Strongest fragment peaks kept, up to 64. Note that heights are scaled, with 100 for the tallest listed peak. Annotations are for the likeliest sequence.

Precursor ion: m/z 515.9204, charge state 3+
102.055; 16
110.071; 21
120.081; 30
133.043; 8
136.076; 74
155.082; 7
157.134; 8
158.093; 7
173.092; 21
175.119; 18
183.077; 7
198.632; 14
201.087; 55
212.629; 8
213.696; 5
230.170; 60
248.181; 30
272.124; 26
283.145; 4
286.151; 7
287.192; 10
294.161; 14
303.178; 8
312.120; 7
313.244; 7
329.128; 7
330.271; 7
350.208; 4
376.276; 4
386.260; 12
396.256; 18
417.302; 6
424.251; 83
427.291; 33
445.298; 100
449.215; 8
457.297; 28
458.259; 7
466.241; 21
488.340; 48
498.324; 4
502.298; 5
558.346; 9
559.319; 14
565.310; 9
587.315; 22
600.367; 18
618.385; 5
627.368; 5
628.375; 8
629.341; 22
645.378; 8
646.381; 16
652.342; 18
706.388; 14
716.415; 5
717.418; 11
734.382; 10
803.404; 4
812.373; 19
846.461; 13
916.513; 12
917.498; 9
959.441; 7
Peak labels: 175.119: y1, 303.178: y3, 466.241: y4, 565.310: y5, 652.342: y6, 812.373: y7, 959.441: y8, 287.192: b1, 424.251: b2, 212.629: b2²⁺, 587.315: b3, 294.161: b3²⁺, 734.382: b4, 158.093: y1-NH3, 286.151: y3-NH3, 449.215: y4-NH3, 396.256: a2, 559.319: a3, 706.388: a4, 110.071: imm. H, 120.081: imm. F, 133.043: imm. C(cam), 136.076: imm. Y, 230.170: cleaved tag
Putative peptide: (+229.16)-GHYFC(+57.02)SVYGAR [99%]
Modifications: a TMT 6/10/11-plex tag on the N-terminus and carbamidomethylation on C5; Precursor error: -0.2 ppm; Share of listed intensity explained: 45%; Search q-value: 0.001; Precursor neutral mass: 1544.739 Da; Residues the ladder does not order: G9-A10

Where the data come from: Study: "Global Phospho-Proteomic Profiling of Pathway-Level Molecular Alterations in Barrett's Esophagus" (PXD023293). The origin of the sample is Homo sapiens. Sample conditions: material: esophageal biopsy; multiplexed: Barrett's esophagus, paired adjacent normal and non-Barrett's control biopsies. Proteolysis: trypsin. Measured on Q Exactive HF-X. Processing: isotope clusters collapsed and converted to charge 1; other peaks left as measured.